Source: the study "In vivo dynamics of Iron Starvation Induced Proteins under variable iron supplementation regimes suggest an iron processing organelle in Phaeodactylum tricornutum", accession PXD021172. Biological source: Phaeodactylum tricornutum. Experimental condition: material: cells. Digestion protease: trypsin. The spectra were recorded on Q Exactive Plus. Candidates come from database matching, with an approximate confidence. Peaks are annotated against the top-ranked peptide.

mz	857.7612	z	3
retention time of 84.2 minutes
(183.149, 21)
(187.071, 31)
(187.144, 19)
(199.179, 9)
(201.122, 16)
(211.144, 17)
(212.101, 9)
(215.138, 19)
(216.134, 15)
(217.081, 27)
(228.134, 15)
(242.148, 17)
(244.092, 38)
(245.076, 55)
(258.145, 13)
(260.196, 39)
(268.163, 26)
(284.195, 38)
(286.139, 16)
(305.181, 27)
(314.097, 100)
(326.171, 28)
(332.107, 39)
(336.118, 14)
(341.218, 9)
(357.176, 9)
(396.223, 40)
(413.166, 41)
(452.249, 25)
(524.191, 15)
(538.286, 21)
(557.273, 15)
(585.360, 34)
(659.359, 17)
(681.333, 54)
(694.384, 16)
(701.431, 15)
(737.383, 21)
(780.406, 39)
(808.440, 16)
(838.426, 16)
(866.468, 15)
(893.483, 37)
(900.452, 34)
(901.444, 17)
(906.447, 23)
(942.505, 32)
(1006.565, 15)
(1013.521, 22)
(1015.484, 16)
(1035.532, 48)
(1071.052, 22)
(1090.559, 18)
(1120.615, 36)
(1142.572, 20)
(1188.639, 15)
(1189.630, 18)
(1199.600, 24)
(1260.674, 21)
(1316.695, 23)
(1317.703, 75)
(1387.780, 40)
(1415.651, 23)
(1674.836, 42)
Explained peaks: 260.20 -> y2 +IK; 585.36 -> y5 +PLD; 942.51 -> y8 +GWN; 1674.84 -> y16; 1035.53 -> y20^2; 1071.05 -> y21^2 +A; 245.08 -> b2 +DE; 332.11 -> b3 +S; 314.10 -> b3-18; 413.17 -> b4-18; 217.08 -> a2; 212.10 -> int(PGG); 228.13 -> int(GGL); 258.15 -> int(SVA); 268.16 -> int(VAP); 326.17 -> int(PLD); 396.22 -> int(PGLQ)
Proposed sequence: DESVAPGLQPGGLTGDLGWNPLDIK and a sodium ion in place of a proton (+21.982 Da), position not fixed by the fragments
Confidence: 40%
Neutral mass: 2570.262 Da